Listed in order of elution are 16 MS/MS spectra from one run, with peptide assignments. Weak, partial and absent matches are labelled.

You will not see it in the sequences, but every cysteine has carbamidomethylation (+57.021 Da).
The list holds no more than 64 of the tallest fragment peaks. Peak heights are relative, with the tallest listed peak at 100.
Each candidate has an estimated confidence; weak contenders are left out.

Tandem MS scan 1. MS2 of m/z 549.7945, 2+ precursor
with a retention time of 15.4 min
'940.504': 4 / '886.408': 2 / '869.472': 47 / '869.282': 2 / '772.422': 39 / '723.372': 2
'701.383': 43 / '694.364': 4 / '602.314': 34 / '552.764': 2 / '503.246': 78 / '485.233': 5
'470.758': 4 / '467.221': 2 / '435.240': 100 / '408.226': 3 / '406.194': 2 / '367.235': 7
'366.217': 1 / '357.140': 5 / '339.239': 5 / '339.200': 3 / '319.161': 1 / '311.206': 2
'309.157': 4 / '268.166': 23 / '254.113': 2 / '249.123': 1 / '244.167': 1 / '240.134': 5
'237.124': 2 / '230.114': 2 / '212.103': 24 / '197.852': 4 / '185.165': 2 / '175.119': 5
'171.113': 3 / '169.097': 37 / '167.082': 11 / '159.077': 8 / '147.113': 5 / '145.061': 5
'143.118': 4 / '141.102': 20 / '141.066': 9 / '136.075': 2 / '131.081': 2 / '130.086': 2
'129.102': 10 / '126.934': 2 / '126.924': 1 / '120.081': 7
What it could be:
1. ASAPAVVPSGDK, probability 0.99
Fragment assignments: 129.102 y(1)-H2O+, 130.086 y(1)-NH3+, 131.081 a(2)+, 141.066 b(2)-H2O+, 141.102 int(AP-CO), 143.118 int(AV-CO), 145.061 int(SG), 147.113 y(1)+, 159.077 b(2)+, 169.097 int(AP), 171.113 int(AV), 212.103 b(3)-H2O+, 230.114 b(3)+, 240.134 int(APA), 268.166 int(PAV), 309.157 b(4)-H2O+, 319.161 y(3)+, 339.200 int(APAV), 357.140 int(PSGD), 367.235 int(PAVV), 406.194 y(4)+, 435.240 y(9)++, 470.758 y(10)++, 485.233 y(5)-H2O+, 503.246 y(5)+, 602.314 y(6)+, 701.383 y(7)+, 772.422 y(8)+, 869.472 y(9)+, 940.504 y(10)+

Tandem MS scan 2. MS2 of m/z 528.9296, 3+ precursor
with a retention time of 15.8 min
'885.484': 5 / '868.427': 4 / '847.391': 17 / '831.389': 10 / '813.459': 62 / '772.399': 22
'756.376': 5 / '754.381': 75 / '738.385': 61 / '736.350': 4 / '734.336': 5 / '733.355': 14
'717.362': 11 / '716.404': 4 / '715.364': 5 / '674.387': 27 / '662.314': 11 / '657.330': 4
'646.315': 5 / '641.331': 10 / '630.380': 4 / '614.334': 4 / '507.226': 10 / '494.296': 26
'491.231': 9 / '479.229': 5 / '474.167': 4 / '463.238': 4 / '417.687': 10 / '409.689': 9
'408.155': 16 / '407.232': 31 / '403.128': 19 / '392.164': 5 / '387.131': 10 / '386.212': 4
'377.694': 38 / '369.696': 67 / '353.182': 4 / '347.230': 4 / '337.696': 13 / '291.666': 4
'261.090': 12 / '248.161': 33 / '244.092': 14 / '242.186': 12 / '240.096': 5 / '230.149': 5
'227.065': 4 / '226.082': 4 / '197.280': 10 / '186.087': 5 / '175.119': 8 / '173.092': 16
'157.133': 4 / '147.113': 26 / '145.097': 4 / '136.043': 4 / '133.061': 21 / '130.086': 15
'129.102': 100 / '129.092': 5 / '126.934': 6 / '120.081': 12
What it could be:
1. LKEQM(ox)ANPM(diox)FVTK, probability 0.90
Fragment assignments: 120.081 imm(F), 129.102 y(1)-H2O+, 130.086 y(1)-NH3+, 147.113 y(1)+, 230.149 y(2)-H2O+, 242.186 b(2)+, 248.161 y(2)+, 347.230 y(3)+, 377.694 y(6)++, 494.296 y(4)+, 507.226 int(PM(diox)FV), 646.315 b(5)+, 657.330 y(5)+, 717.362 b(6)+, 736.350 y(12)++, 754.381 y(6)+, 831.389 b(7)+, 868.427 y(7)+

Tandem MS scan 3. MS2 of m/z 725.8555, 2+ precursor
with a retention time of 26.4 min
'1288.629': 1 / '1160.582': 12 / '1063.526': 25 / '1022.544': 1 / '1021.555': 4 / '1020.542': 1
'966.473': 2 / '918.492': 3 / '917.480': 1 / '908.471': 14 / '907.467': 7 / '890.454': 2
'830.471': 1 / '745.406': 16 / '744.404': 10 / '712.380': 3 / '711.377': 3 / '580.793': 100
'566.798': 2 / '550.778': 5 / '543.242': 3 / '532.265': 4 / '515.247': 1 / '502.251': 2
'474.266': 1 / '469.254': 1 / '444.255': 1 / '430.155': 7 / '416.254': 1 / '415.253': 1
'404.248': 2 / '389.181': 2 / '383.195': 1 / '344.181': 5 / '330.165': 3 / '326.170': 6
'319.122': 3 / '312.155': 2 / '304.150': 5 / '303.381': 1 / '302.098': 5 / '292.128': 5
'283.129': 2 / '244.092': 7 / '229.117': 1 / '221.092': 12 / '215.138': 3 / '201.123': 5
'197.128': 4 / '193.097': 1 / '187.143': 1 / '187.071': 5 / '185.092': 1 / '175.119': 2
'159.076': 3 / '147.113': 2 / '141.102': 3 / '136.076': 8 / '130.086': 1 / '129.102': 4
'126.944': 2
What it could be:
1. DADQIYPGWKEK as its M+1 isotope, probability 0.99
Fragment assignments: 129.102 y(1)-H2O+, 130.086 y(1)-NH3+, 136.076 imm(Y), 147.113 y(1)+, 159.076 a(2)+, 187.071 b(2)+, 302.098 b(3)+, 404.248 y(3)+, 430.155 b(4)+, 515.247 a(5)+, 543.242 b(5)+, 744.404 y(6)+, 745.406 y(6)+ isotope, 907.467 y(7)+, 908.471 y(7)+ isotope, 1020.542 y(8)+, 1021.555 y(8)+ isotope

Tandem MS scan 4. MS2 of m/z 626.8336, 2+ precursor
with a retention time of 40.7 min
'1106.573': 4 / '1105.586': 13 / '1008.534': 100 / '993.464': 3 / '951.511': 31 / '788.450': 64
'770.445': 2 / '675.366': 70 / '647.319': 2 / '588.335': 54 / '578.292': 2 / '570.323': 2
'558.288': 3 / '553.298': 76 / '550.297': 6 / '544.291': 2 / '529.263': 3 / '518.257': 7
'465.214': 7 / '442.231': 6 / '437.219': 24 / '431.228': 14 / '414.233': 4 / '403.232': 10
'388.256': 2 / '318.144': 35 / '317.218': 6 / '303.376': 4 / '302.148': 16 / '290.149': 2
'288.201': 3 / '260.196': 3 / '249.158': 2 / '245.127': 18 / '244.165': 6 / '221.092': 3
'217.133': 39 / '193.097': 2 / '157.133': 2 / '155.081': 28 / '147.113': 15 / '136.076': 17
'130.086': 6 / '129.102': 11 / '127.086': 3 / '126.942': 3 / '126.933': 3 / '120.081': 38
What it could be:
1. FPGYLSP(ox)SAGLK, probability 0.75
Fragment assignments: 120.081 imm(F), 127.086 int(PG-CO), 129.102 y(1)-H2O+, 130.086 y(1)-NH3+, 136.076 imm(Y), 147.113 y(1)+, 155.081 int(PG), 193.097 int(GY-CO), 217.133 a(2)+, 221.092 int(GY), 245.127 b(2)+, 260.196 y(2)+, 302.148 b(3)+, 317.218 y(3)+, 318.144 int(PGY), 388.256 y(4)+, 431.228 int(PGYL), 437.219 a(4)+, 442.231 int(P(ox)SAGL), 465.214 b(4)+, 518.257 int(PGYLS), 544.291 y(11)-H2O++, 550.297 a(5)+, 553.298 y(11)++, 570.323 y(6)-H2O+, 578.292 b(5)+, 588.335 y(6)+, 647.319 b(6)-H2O+, 675.366 y(7)+, 770.445 y(8)-H2O+, 788.450 y(8)+, 951.511 y(9)+, 993.464 b(10)+, 1008.534 y(10)+, 1105.586 y(11)+

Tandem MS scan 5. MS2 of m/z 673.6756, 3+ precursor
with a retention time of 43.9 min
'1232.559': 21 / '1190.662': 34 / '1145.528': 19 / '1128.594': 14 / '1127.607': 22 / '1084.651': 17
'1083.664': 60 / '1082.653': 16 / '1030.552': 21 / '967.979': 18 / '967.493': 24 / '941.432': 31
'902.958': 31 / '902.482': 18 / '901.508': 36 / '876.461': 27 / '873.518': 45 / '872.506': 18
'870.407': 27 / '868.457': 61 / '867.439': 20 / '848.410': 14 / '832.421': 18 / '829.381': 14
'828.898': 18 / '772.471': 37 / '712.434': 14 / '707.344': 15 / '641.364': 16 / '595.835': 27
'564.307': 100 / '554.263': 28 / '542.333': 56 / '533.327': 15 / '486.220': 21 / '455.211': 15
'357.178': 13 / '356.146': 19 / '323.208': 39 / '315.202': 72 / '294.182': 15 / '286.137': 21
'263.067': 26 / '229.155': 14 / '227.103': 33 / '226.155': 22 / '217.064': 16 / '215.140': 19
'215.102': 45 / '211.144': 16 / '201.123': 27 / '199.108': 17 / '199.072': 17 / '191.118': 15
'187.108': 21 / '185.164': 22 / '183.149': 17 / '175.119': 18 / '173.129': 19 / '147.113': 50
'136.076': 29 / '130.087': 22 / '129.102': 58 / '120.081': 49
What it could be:
1. AE(me)AAEVDEPPKPPPFDPAK, probability 0.40
Fragment assignments: 120.081 imm(F), 129.102 y(1)-H2O+, 130.087 y(1)-NH3+, 147.113 y(1)+, 187.108 a(2)+, 201.123 y(2)-NH3+, 215.102 b(2)+, 286.137 b(3)+, 315.202 y(3)+, 323.208 int(PPK), 357.178 b(4)+, 486.220 b(5)+, 554.263 int(PPPFD), 595.835 y(11)++, 867.439 y(16)++, 868.457 y(8)+, 902.958 y(17)++, 1190.662 y(11)+

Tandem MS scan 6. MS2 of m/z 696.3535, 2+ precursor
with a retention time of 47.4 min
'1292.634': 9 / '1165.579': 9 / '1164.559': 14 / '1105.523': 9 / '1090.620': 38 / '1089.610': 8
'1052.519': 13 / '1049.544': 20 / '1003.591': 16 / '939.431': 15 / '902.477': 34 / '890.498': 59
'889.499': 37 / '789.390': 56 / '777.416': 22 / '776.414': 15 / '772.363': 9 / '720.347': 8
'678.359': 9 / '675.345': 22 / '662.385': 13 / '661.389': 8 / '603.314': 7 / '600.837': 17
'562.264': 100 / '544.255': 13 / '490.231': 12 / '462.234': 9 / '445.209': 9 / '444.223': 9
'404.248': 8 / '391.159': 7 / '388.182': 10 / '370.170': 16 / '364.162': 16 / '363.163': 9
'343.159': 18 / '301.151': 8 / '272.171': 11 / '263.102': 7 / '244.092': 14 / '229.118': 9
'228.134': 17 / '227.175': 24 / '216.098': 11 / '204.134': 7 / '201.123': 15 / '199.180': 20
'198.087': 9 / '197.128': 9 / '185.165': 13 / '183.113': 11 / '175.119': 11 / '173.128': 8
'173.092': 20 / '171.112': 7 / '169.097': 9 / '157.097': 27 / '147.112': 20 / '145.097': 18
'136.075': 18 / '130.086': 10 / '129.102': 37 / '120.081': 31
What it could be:
1. VGADFINLPTCGK, probability 0.75
Fragment assignments: 120.081 imm(F), 129.102 a(2)+, 130.086 y(1)-NH3+, 147.112 y(1)+, 157.097 b(2)+, 204.134 y(2)+, 228.134 b(3)+, 244.092 int(GAD), 263.102 int(DF), 343.159 b(4)+, 364.162 y(3)+, 391.159 int(GADF), 462.234 a(5)+, 490.231 b(5)+, 544.255 y(5)-H2O+, 562.264 y(5)+, 603.314 b(6)+, 675.345 y(6)+, 772.363 y(7)-NH3+, 789.390 y(7)+, 902.477 y(8)+, 1049.544 y(9)+, 1164.559 y(10)+, 1292.634 y(12)+

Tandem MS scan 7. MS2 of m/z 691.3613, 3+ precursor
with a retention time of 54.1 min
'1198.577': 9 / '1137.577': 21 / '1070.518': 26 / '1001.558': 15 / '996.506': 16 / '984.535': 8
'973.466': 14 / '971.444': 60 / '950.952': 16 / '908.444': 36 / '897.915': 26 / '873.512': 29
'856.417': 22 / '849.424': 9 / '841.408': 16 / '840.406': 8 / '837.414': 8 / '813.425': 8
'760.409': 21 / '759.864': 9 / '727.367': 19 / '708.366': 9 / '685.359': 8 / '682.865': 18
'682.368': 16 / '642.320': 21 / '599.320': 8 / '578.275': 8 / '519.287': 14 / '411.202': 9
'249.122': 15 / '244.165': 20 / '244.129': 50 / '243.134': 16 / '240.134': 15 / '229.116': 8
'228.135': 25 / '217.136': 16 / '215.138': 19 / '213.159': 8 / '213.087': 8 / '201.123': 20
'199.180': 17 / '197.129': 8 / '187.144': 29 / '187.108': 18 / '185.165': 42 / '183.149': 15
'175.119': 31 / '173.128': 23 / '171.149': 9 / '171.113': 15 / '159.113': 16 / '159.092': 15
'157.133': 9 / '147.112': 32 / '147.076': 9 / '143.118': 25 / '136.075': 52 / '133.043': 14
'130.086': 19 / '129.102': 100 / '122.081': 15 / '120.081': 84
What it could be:
1. RLQDEVDDVQLNLEKEK as its M+1 isotope, probability 0.99
Fragment assignments: 129.102 y(1)-H2O+, 130.086 y(1)-NH3+, 147.112 y(1)+, 599.320 y(10)-H2O++, 642.320 b(5)+, 685.359 precursor-NH3+++, 760.409 y(6)+, 837.414 y(14)++, 856.417 b(7)+, 873.512 y(7)+, 971.444 b(8)+, 984.535 y(8)-NH3+, 1001.558 y(8)+, 1070.518 b(9)+, 1198.577 b(10)+

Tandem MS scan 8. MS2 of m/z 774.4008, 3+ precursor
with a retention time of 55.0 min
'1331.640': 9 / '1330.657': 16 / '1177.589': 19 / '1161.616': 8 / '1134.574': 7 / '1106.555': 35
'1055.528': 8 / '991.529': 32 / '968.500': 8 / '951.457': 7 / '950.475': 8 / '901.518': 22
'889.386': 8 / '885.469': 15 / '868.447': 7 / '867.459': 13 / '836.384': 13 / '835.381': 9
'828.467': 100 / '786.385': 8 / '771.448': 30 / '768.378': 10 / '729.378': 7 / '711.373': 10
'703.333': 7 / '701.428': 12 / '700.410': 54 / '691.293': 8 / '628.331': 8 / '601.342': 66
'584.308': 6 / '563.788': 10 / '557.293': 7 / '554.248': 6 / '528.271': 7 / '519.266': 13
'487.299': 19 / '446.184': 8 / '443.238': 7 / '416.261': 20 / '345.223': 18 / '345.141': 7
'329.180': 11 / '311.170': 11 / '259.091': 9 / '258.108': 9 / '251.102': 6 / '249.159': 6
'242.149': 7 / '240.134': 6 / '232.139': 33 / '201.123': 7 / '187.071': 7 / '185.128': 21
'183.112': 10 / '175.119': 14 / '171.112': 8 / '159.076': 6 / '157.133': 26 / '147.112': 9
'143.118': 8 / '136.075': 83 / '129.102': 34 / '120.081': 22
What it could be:
1. AIGSIDATGVTSAADYGAVNAAIGR, probability 0.75
Fragment assignments: 136.075 imm(Y), 143.118 int(IG-CO), 157.133 a(2)+, 159.076 int(TG), 171.112 int(IG), 175.119 y(1)+, 183.112 int(SI-H2O), 185.128 b(2)+, 187.071 int(DA), 201.123 int(SI), 232.139 y(2)+, 242.149 b(3)+, 258.108 int(AAD), 311.170 b(4)-H2O+, 329.180 b(4)+, 345.141 int(DATG), 345.223 y(3)+, 416.261 y(4)+, 487.299 y(5)+, 557.293 b(6)+, 584.308 y(6)-NH3+, 601.342 y(6)+, 628.331 b(7)+, 700.410 y(7)+, 711.373 b(8)-H2O+, 729.378 b(8)+, 771.448 y(8)+, 828.467 y(9)+, 867.459 b(10)-H2O+, 885.469 b(10)+, 968.500 b(11)-H2O+, 991.529 y(10)+, 1055.528 b(12)-H2O+, 1106.555 y(11)+, 1177.589 y(12)+, 1330.657 b(15)+

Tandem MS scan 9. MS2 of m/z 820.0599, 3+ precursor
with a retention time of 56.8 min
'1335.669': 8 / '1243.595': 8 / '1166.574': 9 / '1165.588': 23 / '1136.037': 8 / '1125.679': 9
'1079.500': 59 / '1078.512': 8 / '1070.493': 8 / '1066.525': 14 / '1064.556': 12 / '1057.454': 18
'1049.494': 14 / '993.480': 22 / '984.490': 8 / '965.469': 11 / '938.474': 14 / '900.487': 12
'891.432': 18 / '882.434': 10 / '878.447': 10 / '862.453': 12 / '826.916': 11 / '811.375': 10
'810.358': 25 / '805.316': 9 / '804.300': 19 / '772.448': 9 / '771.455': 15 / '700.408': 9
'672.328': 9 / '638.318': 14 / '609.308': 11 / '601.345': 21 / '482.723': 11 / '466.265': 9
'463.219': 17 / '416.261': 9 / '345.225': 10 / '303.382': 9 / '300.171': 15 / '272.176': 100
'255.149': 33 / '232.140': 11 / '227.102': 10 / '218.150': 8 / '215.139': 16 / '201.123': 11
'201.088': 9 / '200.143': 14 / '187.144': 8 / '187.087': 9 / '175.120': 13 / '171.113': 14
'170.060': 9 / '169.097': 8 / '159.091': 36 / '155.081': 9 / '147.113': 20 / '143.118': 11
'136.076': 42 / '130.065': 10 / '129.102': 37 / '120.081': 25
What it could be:
1. WIGDGFETTDAVVQKGDGDFTAK as its M+1 isotope, probability 0.99
Fragment assignments: 120.081 imm(F), 129.102 y(1)-H2O+, 143.118 int(IG-CO), 147.113 y(1)+, 159.091 imm(W), 171.113 int(IG), 201.123 y(2)-NH3+, 218.150 y(2)+, 272.176 a(2)+, 300.171 b(2)+, 466.265 y(4)+, 638.318 y(6)+, 810.358 y(8)+, 826.916 y(16)++, 882.434 y(17)-H2O++, 891.432 y(17)++, 938.474 y(9)+, 984.490 y(19)-H2O++, 993.480 y(19)++, 1049.494 y(10)-NH3+, 1066.525 y(10)+, 1070.493 y(21)-H2O++, 1079.500 y(21)++, 1136.037 y(22)++, 1165.588 y(11)+, 1335.669 y(13)+

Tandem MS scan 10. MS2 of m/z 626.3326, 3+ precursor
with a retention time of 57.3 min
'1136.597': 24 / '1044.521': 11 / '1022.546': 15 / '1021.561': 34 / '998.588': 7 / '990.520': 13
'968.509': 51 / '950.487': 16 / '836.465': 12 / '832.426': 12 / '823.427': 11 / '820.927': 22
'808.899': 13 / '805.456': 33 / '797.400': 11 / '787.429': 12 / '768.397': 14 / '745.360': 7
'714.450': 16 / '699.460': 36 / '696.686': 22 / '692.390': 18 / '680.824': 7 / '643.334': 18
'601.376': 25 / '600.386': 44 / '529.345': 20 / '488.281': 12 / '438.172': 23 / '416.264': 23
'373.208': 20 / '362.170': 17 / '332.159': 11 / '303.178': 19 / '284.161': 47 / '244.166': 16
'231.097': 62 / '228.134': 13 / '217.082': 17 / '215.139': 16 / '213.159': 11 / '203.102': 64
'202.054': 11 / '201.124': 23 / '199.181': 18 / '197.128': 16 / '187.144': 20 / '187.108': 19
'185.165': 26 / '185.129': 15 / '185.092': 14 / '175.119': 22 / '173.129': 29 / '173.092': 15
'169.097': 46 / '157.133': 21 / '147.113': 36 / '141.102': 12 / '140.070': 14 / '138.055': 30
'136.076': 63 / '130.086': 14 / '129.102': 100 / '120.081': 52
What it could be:
1. AM(ox)QGSGSDKDAIVAILGAR as its M+1 isotope, probability 0.85
Fragment assignments: 175.119 y(1)+, 303.178 y(3)+, 416.264 y(4)+, 529.345 y(5)+, 600.386 y(6)+, 699.460 y(7)+, 820.927 y(17)-NH3++, 998.588 y(10)+

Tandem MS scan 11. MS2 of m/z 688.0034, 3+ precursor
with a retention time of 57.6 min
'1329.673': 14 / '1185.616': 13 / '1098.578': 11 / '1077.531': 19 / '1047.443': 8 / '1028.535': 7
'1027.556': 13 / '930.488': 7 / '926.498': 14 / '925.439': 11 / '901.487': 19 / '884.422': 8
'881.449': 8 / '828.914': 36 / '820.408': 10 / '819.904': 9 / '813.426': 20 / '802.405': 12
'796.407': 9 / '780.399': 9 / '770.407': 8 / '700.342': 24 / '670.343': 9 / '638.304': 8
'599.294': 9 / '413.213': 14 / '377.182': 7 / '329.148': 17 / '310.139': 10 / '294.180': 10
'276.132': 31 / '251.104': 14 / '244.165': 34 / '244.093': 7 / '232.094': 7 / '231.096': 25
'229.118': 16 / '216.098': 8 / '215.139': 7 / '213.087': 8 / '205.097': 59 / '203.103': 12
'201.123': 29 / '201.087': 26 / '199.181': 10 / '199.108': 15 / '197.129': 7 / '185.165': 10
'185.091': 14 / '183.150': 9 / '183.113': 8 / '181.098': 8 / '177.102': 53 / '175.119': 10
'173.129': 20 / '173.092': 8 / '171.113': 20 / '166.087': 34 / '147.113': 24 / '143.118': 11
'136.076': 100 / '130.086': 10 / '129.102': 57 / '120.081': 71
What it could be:
1. GFAEPTEGSSATLLTWHEK as its M+1 isotope, probability 0.99
Fragment assignments: 120.081 imm(F), 129.102 y(1)-H2O+, 130.086 y(1)-NH3+, 147.113 y(1)+, 177.102 a(2)+, 205.097 b(2)+, 232.094 int(GSS), 276.132 b(3)+, 413.213 y(3)+, 599.294 y(4)+, 700.342 y(5)+, 780.399 y(14)++, 796.407 y(6)-NH3+, 813.426 y(6)+, 819.904 y(15)-H2O++, 820.408 y(15)-NH3++, 828.914 y(15)++, 884.422 b(17)-H2O++, 926.498 y(7)+, 1027.556 y(8)+, 1098.578 y(9)+, 1185.616 y(10)+, 1329.673 y(12)+

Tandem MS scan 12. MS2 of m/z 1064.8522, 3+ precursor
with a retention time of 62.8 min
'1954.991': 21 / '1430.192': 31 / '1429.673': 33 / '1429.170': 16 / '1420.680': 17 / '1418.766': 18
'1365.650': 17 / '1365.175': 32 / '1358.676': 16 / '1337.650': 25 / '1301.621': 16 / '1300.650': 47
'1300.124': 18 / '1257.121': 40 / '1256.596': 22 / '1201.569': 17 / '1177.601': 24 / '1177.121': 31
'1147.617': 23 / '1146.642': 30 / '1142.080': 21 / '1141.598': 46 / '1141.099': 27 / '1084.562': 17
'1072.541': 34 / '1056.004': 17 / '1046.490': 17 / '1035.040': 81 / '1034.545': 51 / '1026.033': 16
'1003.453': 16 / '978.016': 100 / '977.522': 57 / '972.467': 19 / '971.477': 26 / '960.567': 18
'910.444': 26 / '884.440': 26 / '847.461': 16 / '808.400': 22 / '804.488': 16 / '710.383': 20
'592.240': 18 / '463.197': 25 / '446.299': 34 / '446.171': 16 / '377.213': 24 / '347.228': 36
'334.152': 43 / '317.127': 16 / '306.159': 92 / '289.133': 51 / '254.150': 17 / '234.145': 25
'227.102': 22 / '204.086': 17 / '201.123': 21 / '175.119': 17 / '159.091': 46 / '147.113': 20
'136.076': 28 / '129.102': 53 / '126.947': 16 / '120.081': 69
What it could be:
1. WFEESCANVN(deam)PYFQSGKGEGVSSAIVLSK as its M+1 isotope, probability 0.70
2. WFEESCAN(deam)VNPYFQSGKGEGVSSAIVLSK as its M+1 isotope, probability 0.10
Fragment assignments (best match): 120.081 imm(F), 129.102 y(1)-H2O+, 136.076 imm(Y), 147.113 y(1)+, 159.091 imm(W), 201.123 int(LS), 234.145 y(2)+, 306.159 a(2)+, 334.152 b(2)+, 347.228 y(3)+, 446.299 y(4)+, 463.197 b(3)+, 592.240 b(4)+, 804.488 y(8)+, 847.461 y(17)++, 910.444 y(26)+++, 960.567 y(10)+, 977.522 y(19)++, 978.016 y(19)++ isotope, 1026.033 y(20)-H2O++, 1035.040 y(20)++, 1084.562 y(21)++, 1141.598 y(22)++, 1146.642 y(12)+, 1177.121 y(23)++, 1257.121 y(24)++, 1300.650 y(25)++, 1365.175 y(26)++, 1418.766 y(15)+, 1420.680 y(27)-H2O++, 1429.673 y(27)++

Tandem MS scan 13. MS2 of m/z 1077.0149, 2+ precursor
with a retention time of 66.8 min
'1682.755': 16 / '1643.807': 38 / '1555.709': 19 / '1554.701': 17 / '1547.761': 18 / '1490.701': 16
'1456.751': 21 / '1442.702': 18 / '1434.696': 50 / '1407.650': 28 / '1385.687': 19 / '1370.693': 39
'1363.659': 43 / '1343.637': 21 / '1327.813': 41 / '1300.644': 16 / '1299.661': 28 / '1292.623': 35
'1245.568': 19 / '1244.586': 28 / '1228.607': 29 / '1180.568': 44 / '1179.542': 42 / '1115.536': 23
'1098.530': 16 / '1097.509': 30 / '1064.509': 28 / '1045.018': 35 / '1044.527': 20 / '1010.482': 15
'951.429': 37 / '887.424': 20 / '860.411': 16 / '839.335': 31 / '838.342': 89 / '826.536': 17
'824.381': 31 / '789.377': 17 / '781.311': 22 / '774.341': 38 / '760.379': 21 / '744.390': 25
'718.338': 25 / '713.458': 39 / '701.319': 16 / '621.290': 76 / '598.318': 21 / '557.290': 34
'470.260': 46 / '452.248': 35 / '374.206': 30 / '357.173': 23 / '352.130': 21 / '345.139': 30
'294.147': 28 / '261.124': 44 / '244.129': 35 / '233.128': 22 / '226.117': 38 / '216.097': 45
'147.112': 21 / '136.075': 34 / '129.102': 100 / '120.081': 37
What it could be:
1. TNEPYIAALDLIGCPM(ox)ETK as its M+1 isotope, probability 0.98
Fragment assignments: 129.102 y(1)-H2O+, 136.075 imm(Y), 147.112 y(1)+, 216.097 b(2)+, 345.139 b(3)+, 374.206 int(PYI), 557.290 y(5)-CH4SO+, 621.290 y(5)+, 701.319 b(6)-NH3+, 718.338 b(6)+, 774.341 y(7)-CH4SO+, 781.311 y(6)+, 789.377 b(7)+, 838.342 y(7)+, 860.411 b(8)+, 887.424 y(8)-CH4SO+, 951.429 y(8)+, 1064.509 y(9)+, 1115.536 y(10)-CH4SO+, 1179.542 y(10)+, 1292.623 y(11)+, 1299.661 y(12)-CH4SO+, 1363.659 y(12)+, 1370.693 y(13)-CH4SO+, 1434.696 y(13)+, 1547.761 y(14)+

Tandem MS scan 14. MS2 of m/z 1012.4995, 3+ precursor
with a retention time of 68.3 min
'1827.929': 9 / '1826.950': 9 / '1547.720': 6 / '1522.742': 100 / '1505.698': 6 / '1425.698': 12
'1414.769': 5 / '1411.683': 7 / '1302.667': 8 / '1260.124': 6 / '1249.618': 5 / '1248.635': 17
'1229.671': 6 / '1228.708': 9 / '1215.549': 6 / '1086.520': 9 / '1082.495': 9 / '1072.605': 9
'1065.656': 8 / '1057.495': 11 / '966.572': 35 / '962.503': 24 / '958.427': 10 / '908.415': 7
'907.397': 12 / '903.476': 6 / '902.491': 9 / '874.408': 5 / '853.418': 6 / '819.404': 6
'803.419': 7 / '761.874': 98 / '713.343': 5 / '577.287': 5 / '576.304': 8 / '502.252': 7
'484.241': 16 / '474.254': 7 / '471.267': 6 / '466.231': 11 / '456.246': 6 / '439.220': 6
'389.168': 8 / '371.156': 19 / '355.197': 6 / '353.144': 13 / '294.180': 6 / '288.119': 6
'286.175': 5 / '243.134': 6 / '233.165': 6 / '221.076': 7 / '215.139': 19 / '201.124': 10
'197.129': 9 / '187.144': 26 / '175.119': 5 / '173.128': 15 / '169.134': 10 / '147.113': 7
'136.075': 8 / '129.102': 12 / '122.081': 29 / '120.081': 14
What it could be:
1. TLADDPAM(ox)SGDKSLAEITEGLVNLKESNV as its M+2 isotope, probability 0.80
Fragment assignments: 187.144 a(2)+, 197.129 b(2)-H2O+, 215.139 b(2)+, 286.175 b(3)+, 576.304 y(5)+, 803.419 y(7)+, 902.491 y(8)+, 908.415 b(18)-NH3++, 1057.495 b(21)-H2O++, 1072.605 y(10)+, 1302.667 y(12)+

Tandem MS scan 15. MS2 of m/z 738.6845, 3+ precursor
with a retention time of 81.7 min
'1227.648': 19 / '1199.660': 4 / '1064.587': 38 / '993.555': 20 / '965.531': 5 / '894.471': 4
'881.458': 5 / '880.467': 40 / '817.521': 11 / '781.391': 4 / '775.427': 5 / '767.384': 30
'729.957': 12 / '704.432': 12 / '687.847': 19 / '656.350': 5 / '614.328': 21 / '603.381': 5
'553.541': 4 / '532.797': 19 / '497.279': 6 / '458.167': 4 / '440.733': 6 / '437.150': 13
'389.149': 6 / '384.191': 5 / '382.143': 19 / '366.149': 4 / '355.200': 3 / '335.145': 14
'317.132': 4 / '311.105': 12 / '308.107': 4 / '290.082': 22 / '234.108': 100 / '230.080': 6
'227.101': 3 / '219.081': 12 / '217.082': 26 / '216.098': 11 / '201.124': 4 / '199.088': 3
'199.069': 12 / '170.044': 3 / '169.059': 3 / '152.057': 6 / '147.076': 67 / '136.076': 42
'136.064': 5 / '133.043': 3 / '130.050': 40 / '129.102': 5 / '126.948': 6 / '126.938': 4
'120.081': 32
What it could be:
1. VPAAGWGQILAYM(ox)AFCEVSQ, probability 0.90
Fragment assignments: 120.081 imm(F), 130.050 y(1)-NH3+, 133.043 imm(C(cam)), 136.076 imm(Y), 147.076 y(1)+, 216.098 y(2)-H2O+, 217.082 y(2)-NH3+, 219.081 int(M(ox)A), 234.108 y(2)+, 290.082 int(CE), 308.107 int(FC), 311.105 int(YM(ox)), 366.149 int(M(ox)AF), 382.143 int(AYM(ox)), 389.149 int(CEV), 437.150 int(FCE), 767.384 b(8)+, 880.467 b(9)+, 993.555 b(10)+, 1064.587 b(11)+, 1199.660 a(12)+, 1227.648 b(12)+

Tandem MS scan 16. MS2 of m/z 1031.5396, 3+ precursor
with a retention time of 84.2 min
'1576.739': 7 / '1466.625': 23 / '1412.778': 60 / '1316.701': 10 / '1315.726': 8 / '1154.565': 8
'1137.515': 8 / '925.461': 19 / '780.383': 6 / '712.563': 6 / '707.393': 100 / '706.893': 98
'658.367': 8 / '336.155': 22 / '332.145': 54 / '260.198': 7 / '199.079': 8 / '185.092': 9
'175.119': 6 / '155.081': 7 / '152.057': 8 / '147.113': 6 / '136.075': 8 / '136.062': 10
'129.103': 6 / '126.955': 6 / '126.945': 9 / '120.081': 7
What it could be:
1. VPSYLGYGNEGVDDVIPPGANLLFDVELK as its M+2 isotope, probability 0.90
Fragment assignments: 120.081 imm(F), 129.103 y(1)-H2O+, 136.075 imm(Y), 147.113 y(1)+, 155.081 int(PG), 185.092 int(PS), 260.198 y(2)+, 658.367 y(12)++, 706.893 y(13)++, 707.393 y(13)++ isotope, 780.383 b(7)+, 1137.515 b(11)+, 1315.726 y(12)+, 1412.778 y(13)+, 1466.625 b(14)+

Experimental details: enzyme=trypsin. Spectra were acquired by HCD fragmentation.